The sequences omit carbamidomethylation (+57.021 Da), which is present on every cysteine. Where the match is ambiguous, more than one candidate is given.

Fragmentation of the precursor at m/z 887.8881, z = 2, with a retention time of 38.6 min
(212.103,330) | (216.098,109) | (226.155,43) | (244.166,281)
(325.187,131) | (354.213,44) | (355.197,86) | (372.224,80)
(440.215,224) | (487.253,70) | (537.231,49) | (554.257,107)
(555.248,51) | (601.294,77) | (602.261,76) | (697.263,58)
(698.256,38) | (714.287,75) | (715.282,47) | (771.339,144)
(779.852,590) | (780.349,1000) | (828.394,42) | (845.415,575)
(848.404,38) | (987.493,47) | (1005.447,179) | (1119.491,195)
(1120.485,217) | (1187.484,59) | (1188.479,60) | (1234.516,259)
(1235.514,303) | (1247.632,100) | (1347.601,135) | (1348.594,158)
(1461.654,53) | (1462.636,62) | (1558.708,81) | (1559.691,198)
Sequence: SQPN[+0.9840]LDNCPFNDQPK
Match confidence: very likely
PTMs: deamidation on N4 | Calculated mass: 1773.7628 Da | Explained intensity: 67% | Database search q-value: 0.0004 | Precursor neutral mass: 1773.762 Da
Fragment matches:
(212.103,330) unassigned | (216.098,109) b2 | (226.155,43) y2-H2O | (244.166,281) y2
(325.187,131) unassigned | (354.213,44) y3-H2O | (355.197,86) y3-NH3 | (372.224,80) y3
(440.215,224) unassigned | (487.253,70) y4 | (537.231,49) unassigned | (554.257,107) unassigned
(555.248,51) unassigned | (601.294,77) y5 | (602.261,76) int. PFNDQ | (697.263,58) unassigned
(698.256,38) unassigned | (714.287,75) unassigned | (715.282,47) unassigned | (771.339,144) y13-H2O++
(779.852,590) unassigned | (780.349,1000) y13++ | (828.394,42) y7-NH3 | (845.415,575) y7
(848.404,38) unassigned | (987.493,47) unassigned | (1005.447,179) y8 | (1119.491,195) y9
(1120.485,217) y9 M+1 | (1187.484,59) unassigned | (1188.479,60) unassigned | (1234.516,259) y10
(1235.514,303) y10 M+1 | (1247.632,100) unassigned | (1347.601,135) y11 | (1348.594,158) y11 M+1
(1461.654,53) unassigned | (1462.636,62) y12 | (1558.708,81) unassigned | (1559.691,198) y13

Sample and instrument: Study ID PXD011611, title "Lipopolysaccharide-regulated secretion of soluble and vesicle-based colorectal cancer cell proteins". The sample was sourced from Homo sapiens. The sample: health: colorectal cancer. Digest: trypsin. Instrument and fragmentation method: Q Exactive, HCD.